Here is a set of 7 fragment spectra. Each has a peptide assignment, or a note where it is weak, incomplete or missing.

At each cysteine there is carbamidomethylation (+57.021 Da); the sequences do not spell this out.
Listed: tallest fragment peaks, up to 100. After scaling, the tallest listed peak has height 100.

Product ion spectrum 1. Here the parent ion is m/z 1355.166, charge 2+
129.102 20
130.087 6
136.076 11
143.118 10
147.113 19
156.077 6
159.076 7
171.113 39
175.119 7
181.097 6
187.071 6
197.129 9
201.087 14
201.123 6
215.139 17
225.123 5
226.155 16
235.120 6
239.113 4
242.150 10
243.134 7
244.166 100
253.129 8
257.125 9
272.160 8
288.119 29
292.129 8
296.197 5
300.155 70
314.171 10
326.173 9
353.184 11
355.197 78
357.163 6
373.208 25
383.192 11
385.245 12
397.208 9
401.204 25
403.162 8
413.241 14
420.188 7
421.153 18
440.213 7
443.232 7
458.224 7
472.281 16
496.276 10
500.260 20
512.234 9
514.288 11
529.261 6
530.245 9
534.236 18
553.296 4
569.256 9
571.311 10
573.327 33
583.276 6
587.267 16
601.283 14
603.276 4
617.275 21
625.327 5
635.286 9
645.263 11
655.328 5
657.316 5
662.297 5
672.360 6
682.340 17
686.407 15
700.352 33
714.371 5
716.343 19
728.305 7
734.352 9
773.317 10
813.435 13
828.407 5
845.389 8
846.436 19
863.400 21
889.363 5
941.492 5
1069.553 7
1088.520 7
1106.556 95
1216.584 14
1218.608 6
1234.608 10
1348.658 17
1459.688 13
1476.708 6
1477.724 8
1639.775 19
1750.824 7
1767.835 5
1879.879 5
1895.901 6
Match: VAEITGEIQQYQNQPYCLTVEPK at M+1 (99%)
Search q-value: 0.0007 | Precursor neutral mass: 2708.317 Da (M+1 peak)
Interpreted peaks:
- 129.10: y1-18
- 130.09: y1-17
- 136.08: immonium Y
- 143.12: a2
- 147.11: y1
- 159.08: internal TG
- 171.11: b2
- 187.07: internal GE
- 197.13: internal IT-18
- 201.09: internal AE
- 201.12: internal TV
- 215.14: internal IT
- 225.12: internal EI-18
- 226.16: y2-18
- 242.15: internal IQ
- 243.13: internal EI
- 244.17: y2
- 257.13: internal QQ
- 272.16: a3
- 288.12: internal TGE
- 292.13: internal QY
- 300.16: b3
- 314.17: internal AEI
- 326.17: internal VEP
- 355.20: y3-18
- 373.21: y3
- 385.25: a4
- 401.20: internal EITG
- 413.24: b4
- 420.19: internal QQY
- 421.15: internal PYC
- 472.28: y4
- 496.28: b5-18
- 514.29: b5
- 534.24: internal PYCL
- 553.30: b6-18
- 571.31: b6
- 573.33: y5
- 635.29: internal PYCLT
- 672.36: a7
- 682.34: b7-18
- 686.41: y6
- 700.35: b7
- 734.35: internal PYCLTV
- 813.44: b8
- 846.44: y7
- 941.49: b9
- 1069.55: b10
- 1106.56: y9
- 1234.61: y10
- 1348.66: y11
- 1459.69: y12-17
- 1476.71: y12
- 1477.72: y12 isotope
- 1639.78: y13
- 1750.82: y14-17
- 1767.84: y14
- 1895.90: y15

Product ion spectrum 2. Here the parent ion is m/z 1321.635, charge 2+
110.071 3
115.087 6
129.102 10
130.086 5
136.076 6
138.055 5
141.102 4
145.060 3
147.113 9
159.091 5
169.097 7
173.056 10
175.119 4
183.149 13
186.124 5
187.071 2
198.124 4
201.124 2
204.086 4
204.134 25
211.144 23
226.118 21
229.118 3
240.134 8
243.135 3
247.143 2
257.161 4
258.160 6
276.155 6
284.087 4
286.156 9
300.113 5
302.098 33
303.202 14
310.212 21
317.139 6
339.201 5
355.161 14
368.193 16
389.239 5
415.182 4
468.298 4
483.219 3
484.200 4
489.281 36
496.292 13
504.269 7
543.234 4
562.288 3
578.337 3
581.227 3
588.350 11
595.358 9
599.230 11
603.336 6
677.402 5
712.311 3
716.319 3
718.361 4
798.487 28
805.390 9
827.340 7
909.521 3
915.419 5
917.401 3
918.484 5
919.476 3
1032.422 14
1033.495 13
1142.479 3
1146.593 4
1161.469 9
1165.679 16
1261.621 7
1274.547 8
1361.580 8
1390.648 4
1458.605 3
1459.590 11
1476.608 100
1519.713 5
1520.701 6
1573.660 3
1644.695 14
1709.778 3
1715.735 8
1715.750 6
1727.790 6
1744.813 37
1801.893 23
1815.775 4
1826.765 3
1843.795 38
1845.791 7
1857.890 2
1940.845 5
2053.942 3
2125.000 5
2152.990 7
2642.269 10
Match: CRPECLTDELSDPAAQPLVWVGK at M+1 (90%)
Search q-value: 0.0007 | Precursor neutral mass: 2641.255 Da (M+1 peak)
Interpreted peaks:
- 129.10: y1-18
- 130.09: y1-17
- 141.10: internal PA-28
- 147.11: y1
- 159.09: immonium W
- 169.10: internal PA
- 183.15: internal PL-28
- 186.12: y2-18
- 198.12: internal QP-28
- 201.12: internal LS
- 204.13: y2
- 211.14: internal PL
- 226.12: internal QP
- 240.13: internal PAA
- 243.14: internal EL
- 258.16: internal VW-28
- 286.16: internal VW
- 300.11: b2-17
- 303.20: y3
- 310.21: internal PLV
- 317.14: b2
- 339.20: internal QPL
- 355.16: internal DPAA
- 368.19: internal PAAQ
- 489.28: y4
- 496.29: internal PLVW
- 543.23: b4
- 588.35: y5
- 595.36: internal PLVWV
- 798.49: y7
- 909.52: y8-17
- 917.40: b7
- 1032.42: b8
- 1161.47: b9
- 1165.68: y11
- 1274.55: b10
- 1361.58: b11
- 1458.61: b12-18
- 1459.59: b12-17
- 1476.61: b12
- 1573.66: b13
- 1644.70: b14
- 1715.74: b15
- 1826.77: b16-17
- 1843.80: b16
- 1940.85: b17
- 2053.94: b18
- 2125.00: a19
- 2152.99: b19

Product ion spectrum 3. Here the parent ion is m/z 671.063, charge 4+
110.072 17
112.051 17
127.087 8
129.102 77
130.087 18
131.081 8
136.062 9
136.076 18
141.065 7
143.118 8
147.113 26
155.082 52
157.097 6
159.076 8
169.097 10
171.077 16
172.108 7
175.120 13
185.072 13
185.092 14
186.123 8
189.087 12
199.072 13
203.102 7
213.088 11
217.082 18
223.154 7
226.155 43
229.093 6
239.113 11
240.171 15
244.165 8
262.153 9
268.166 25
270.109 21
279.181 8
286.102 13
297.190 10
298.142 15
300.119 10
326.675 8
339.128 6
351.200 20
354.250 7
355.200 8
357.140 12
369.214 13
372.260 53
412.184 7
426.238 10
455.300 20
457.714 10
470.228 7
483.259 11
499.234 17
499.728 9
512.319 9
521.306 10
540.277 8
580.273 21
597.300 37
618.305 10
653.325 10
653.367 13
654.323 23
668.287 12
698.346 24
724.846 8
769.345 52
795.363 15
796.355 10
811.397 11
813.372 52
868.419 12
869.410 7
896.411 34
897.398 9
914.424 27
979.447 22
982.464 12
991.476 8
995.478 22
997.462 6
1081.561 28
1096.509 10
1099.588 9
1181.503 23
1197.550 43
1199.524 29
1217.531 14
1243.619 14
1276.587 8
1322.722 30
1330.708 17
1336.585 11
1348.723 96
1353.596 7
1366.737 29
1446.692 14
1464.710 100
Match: KPAENGTDTTSDPGITNNVDTT(ph)PKK (95%)
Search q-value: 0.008 | Precursor neutral mass: 2680.223 Da
Interpreted peaks:
- 127.09: internal PG-28
- 129.10: y1-18
- 130.09: y1-17
- 131.08: internal GT-28
- 141.07: internal GT-18
- 147.11: y1
- 155.08: internal PG
- 159.08: internal GT
- 169.10: internal PA
- 171.08: internal TS-18
- 185.09: internal DP-28
- 189.09: internal TS
- 199.07: internal TD-18
- 203.10: internal TT
- 213.09: internal DP
- 217.08: internal TD
- 226.16: b2
- 229.09: internal NN
- 268.17: internal PGI
- 270.11: internal DPG
- 279.18: b3-18
- 297.19: b3
- 298.14: internal PAE
- 300.12: internal SDP
- 354.25: y3-18
- 357.14: internal SDPG
- 369.21: internal PGIT
- 372.26: y3
- 412.18: internal PAEN
- 426.24: b4
- 455.30: y4-98
- 457.71: b9^2+
- 483.26: internal PGITN
- 499.23: b10-18^2+
- 499.73: b10-17^2+
- 540.28: b5
- 580.27: b6-17
- 597.30: b6
- 654.32: y5
- 698.35: b7
- 769.35: y6
- 795.36: b8-18
- 796.36: b8-17
- 813.37: b8
- 868.42: y7
- 896.41: b9-18
- 897.40: b9-17
- 914.42: b9
- 982.46: y8
- 997.46: b10-18
- 1096.51: y9
- 1197.55: y10
- 1199.52: b12-18
- 1217.53: b12
- 1353.60: b14-18
- 1366.74: y13-98
- 1446.69: y13-18
- 1464.71: y13

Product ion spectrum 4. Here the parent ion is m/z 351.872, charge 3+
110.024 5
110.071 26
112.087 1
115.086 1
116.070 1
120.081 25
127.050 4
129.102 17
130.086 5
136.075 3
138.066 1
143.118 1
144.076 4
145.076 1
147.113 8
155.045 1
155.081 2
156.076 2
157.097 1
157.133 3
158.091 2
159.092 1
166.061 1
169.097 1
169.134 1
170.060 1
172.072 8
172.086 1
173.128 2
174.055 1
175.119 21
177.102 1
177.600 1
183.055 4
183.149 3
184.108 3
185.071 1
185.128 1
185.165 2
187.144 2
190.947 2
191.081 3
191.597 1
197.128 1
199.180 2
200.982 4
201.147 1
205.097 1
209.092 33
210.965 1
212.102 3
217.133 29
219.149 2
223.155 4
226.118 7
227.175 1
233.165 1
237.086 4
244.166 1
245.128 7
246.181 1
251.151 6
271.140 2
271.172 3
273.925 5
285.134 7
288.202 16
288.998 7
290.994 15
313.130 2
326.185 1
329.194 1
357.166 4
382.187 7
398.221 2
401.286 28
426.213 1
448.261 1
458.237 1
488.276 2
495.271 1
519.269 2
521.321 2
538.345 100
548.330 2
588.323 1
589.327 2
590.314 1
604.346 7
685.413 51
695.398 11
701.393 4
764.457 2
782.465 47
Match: NGVPFHILR at M+1 (99%)
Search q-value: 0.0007 | Precursor neutral mass: 1052.594 Da (M+1 peak)
Interpreted peaks:
- 110.07: immonium H
- 112.09: immonium R-17
- 120.08: immonium F
- 129.10: internal GV-28
- 144.08: a2
- 155.05: b2-17
- 157.10: internal GV
- 158.09: y1-17
- 169.13: internal VP-28
- 172.07: b2
- 175.12: y1
- 197.13: internal VP
- 199.18: internal IL-28
- 201.15: y3^2+
- 217.13: internal PF-28
- 223.16: internal HI-28
- 227.18: internal IL
- 245.13: internal PF
- 251.15: internal HI
- 271.14: b3
- 285.13: internal FH
- 288.20: y2
- 382.19: internal PFH
- 398.22: internal FHI
- 401.29: y3
- 495.27: internal PFHI
- 521.32: y4-17
- 538.35: y4
- 685.41: y5
- 782.47: y6

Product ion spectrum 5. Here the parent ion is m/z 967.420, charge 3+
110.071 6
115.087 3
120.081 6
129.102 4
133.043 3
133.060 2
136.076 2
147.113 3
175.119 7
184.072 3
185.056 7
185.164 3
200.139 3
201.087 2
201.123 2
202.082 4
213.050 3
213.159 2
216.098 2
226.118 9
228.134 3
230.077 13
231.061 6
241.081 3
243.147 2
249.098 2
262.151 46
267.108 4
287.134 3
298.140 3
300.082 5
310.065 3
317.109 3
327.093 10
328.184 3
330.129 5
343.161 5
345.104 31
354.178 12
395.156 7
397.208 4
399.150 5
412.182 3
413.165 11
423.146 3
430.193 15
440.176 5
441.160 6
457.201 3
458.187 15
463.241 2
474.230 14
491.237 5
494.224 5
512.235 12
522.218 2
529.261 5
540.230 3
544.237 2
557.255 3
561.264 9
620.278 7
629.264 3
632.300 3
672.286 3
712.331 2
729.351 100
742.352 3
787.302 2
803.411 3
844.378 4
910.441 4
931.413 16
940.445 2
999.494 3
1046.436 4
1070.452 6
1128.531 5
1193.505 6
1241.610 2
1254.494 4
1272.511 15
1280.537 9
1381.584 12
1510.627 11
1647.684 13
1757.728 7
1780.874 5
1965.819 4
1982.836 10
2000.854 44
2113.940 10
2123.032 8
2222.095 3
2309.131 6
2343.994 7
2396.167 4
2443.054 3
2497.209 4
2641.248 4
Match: DNN(deam)LVDDIPQQHETSFDSDPASPDSR (60%) or DN(deam)NLVDDIPQQHETSFDSDPASPDSR (35%)
The doubt is over which residue is modified.
Precursor neutral mass: 2899.238 Da
Interpreted peaks (best match):
- 110.07: immonium H
- 120.08: immonium F
- 175.12: y1
- 185.16: internal LV-28
- 202.08: a2
- 213.05: b2-17
- 213.16: internal LV
- 226.12: internal PQ
- 230.08: b2
- 231.06: internal DD
- 249.10: internal HE-18
- 262.15: y2
- 267.11: internal HE
- 317.11: a3
- 327.09: b3-18
- 328.18: internal N(deam)LV
- 330.13: internal VDD
- 343.16: internal NN(deam)L
- 345.10: b3
- 354.18: internal PQQ
- 430.19: a4
- 440.18: b4-18
- 441.16: b4-17
- 457.20: y4-17
- 458.19: b4
- 474.23: y4
- 491.24: internal PQQH
- 529.26: a5
- 540.23: b5-17
- 544.24: y5-17
- 557.26: b5
- 561.26: y5
- 620.28: internal PQQHE
- 632.30: y6
- 672.29: b6
- 712.33: y7-17
- 729.35: y7
- 787.30: b7
- 844.38: y8
- 931.41: y9
- 1046.44: y10
- 1193.51: y11
- 1280.54: y12
- 1381.58: y13
- 1510.63: y14
- 1647.68: y15
- 1757.73: y16-18
- 1982.84: y18-18
- 2000.85: y18
- 2113.94: y19
- 2343.99: y21
- 2443.05: y22

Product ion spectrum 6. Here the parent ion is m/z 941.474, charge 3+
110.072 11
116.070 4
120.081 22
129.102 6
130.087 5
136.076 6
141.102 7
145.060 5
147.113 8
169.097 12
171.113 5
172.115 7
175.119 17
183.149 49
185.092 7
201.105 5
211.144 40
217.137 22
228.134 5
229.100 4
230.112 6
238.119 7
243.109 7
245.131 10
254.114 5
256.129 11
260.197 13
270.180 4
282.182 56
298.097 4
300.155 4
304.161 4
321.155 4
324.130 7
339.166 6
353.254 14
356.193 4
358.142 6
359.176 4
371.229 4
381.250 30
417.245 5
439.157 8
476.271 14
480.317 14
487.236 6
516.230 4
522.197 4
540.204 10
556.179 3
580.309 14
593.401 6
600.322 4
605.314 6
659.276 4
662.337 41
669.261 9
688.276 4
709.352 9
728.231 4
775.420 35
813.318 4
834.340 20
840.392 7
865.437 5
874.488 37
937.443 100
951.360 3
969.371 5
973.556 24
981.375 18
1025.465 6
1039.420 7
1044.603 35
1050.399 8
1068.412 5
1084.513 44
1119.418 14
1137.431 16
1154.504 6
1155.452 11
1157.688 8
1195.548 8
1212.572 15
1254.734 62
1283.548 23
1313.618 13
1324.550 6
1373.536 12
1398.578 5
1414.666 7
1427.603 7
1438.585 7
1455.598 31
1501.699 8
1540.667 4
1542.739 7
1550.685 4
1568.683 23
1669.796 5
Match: MLNQLQHCEEN(deam)GIPLAVVLGESELK (90%)
Precursor neutral mass: 2821.400 Da
Interpreted peaks:
- 110.07: immonium H
- 129.10: y1-18
- 130.09: y1-17
- 147.11: y1
- 217.14: a2
- 245.13: b2
- 260.20: y2
- 270.18: internal AVV
- 282.18: internal PLA
- 300.16: internal LGE
- 356.19: internal LNQ
- 359.18: b3
- 371.23: y3-18
- 381.25: internal GIPL
- 476.27: y4
- 480.32: internal PLAVV
- 487.24: b4
- 556.18: internal HCEE
- 593.40: internal PLAVVL
- 600.32: b5
- 605.31: y5
- 662.34: y6
- 775.42: y7
- 865.44: b7
- 874.49: y8
- 973.56: y9
- 1025.47: b8
- 1044.60: y10
- 1154.50: b9
- 1157.69: y11
- 1254.73: y12
- 1283.55: b10
- 1398.58: b11
- 1427.60: a12
- 1438.59: b12-17
- 1455.60: b12
- 1550.69: b13-18
- 1568.68: b13

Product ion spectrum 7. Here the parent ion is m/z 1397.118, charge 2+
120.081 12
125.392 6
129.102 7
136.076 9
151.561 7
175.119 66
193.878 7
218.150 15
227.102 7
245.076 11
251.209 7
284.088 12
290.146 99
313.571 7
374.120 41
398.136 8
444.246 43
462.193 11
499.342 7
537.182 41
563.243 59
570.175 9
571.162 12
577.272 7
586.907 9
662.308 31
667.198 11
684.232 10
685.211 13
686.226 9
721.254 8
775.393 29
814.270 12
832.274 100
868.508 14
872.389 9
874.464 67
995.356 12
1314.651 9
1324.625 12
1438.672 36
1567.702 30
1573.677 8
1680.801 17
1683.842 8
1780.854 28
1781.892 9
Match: QGDDGDNFYVIENGMFDVLVTGDDR at M+2 (90%)
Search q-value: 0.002 | Precursor neutral mass: 2792.221 Da (M+2 peak)
Interpreted peaks:
- 120.08: immonium F
- 136.08: immonium Y
- 175.12: y1
- 284.09: b3-17
- 290.15: y2
- 398.14: b4-18
- 462.19: y4
- 563.24: y5
- 570.18: b6-18
- 571.16: b6-17
- 662.31: y6
- 684.23: b7-18
- 685.21: b7-17
- 775.39: y7
- 832.27: b8-17
- 874.46: y8
- 995.36: b9-17
- 1324.63: y12
- 1438.67: y13
- 1567.70: y14
- 1680.80: y15

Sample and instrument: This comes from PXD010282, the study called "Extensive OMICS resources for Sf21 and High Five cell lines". Species in the dataset: Spodoptera frugiperda and Trichoplusia ni. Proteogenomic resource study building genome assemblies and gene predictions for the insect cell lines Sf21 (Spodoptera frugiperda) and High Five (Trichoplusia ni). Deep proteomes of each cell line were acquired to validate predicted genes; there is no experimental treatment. The protease used was trypsin. Charge deconvolution was applied to those fragments whose charge was readable.